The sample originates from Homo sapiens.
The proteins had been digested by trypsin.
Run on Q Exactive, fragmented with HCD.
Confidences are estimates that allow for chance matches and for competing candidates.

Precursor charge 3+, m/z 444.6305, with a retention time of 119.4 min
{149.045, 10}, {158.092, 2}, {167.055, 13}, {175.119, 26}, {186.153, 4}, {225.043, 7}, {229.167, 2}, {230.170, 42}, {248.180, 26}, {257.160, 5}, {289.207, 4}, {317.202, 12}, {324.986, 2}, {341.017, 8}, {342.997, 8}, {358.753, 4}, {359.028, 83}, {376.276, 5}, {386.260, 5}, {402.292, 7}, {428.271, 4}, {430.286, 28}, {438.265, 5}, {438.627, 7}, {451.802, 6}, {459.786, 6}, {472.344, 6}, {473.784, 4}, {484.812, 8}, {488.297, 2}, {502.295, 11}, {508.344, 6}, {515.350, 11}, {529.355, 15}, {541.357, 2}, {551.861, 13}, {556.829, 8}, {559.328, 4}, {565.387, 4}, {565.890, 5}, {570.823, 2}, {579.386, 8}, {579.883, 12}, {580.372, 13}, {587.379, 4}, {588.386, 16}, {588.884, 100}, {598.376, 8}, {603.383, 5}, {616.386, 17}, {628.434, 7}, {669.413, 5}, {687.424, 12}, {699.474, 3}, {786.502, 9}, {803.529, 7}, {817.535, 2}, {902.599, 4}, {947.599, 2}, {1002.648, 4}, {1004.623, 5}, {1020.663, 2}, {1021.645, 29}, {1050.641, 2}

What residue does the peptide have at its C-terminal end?
Arginine (R).

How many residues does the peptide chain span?
Residue count: 8.

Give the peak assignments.
y1-NH3 (158.092); y1 (175.119); whole tag (230.170); a1 (289.207); b1 (317.202); y4 2+ (358.753); a2 (402.292); b2 (430.286); prec-H2O 3+ (438.627); y6 2+ (451.802); y7 2+ (508.344); y2-NH3 (515.350); b3 (529.355); b7 2+ (579.386); b4-H2O (598.376); b4 (616.386); y3-NH3 (628.434); b5-H2O (669.413); b5 (687.424); y4-NH3 (699.474); y5-NH3 (786.502); y5 (803.529); y6 (902.599)

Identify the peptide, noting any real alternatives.
- (+229.16)-SIVSALK(+229.16)R - 99%

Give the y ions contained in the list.
y1, y4, y5, y6 and y7.

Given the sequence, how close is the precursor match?
Using the theoretical m/z of 444.6307, one obtains an error of -0.4 ppm.

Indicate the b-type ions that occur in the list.
b1, b2, b3, b4, b5 and b7.